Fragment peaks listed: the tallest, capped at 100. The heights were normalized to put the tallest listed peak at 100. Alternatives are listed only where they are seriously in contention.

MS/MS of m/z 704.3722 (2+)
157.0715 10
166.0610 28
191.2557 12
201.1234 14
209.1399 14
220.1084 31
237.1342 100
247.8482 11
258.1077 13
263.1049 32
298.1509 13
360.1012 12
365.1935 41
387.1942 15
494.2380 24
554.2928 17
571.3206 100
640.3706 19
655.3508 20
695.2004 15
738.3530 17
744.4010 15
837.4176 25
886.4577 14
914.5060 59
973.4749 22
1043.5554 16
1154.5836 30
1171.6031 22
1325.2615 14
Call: VHQEPFVPNNVK, highly likely
PTMs: none; Calculated mass: 1406.7306 Da; Intensity explained: 62%; Protein match: Methionine aminopeptidase (map, O66489); Location: 182-193; Order not fixed by the main ion series: V1-H2, P5-F6, P8-K12
Interpreted peaks: a2 = 209.1399; b2 = 237.1342; internal-QE = 258.1077; b3 = 365.1935; b4 = 494.2380; y5-NH3 = 554.2928; y5 = 571.3206; b6 = 738.3530; b7 = 837.4176; y8 = 914.5060; y9 = 1043.5554; y10-NH3 = 1154.5836; y10 = 1171.6031

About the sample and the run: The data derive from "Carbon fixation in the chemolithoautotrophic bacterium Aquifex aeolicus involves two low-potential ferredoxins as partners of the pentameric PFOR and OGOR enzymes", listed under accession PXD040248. Sample species: Aquifex aeolicus. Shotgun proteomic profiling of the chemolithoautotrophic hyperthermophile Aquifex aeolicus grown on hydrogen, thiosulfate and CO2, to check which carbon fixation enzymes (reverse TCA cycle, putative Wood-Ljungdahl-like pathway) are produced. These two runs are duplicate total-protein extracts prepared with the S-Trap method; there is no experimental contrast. Protease used: trypsin. Peptides were fragmented with HCD and the spectra were recorded on Q Exactive.